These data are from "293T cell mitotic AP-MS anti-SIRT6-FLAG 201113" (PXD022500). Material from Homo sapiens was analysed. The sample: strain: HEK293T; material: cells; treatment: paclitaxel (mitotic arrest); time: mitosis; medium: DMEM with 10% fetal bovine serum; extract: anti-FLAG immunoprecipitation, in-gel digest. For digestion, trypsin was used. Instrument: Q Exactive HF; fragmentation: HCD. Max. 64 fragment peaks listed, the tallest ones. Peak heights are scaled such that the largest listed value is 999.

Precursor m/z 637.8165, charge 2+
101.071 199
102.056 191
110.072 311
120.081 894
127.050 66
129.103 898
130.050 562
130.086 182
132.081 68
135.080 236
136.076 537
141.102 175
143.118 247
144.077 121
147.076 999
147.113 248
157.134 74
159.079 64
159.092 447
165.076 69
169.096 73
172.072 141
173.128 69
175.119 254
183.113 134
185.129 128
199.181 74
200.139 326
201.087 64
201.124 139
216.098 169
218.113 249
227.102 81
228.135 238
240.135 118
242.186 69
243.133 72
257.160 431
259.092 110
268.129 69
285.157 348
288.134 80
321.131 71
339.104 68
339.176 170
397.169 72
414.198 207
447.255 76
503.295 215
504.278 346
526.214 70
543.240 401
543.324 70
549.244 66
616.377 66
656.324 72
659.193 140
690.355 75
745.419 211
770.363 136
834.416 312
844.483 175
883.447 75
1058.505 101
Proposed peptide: [Carbamidomethyl]-NLEELNISSAQ
Match confidence: 85%
Lower-ranked matches: another sequence or form - 15%
Modified residues: carbamidomethylation on the N-terminus | Theoretical neutral mass: 1273.6150 Da | Mass error: +2.7 ppm | Organism: Homo sapiens | Measured neutral mass: 1273.618 Da | Order taken from the database: none
Ion assignments:
101.071	immonium Q
102.056	immonium E
130.050	y1-NH3
144.077	a1
147.076	y1
172.072	b1
201.087	y2-NH3
218.113	y2
257.160	a2
268.129	b2-NH3
285.157	b2
397.169	b3-NH3
414.198	b3
526.214	b4-NH3
543.240	b4
656.324	b5
770.363	b6
883.447	b7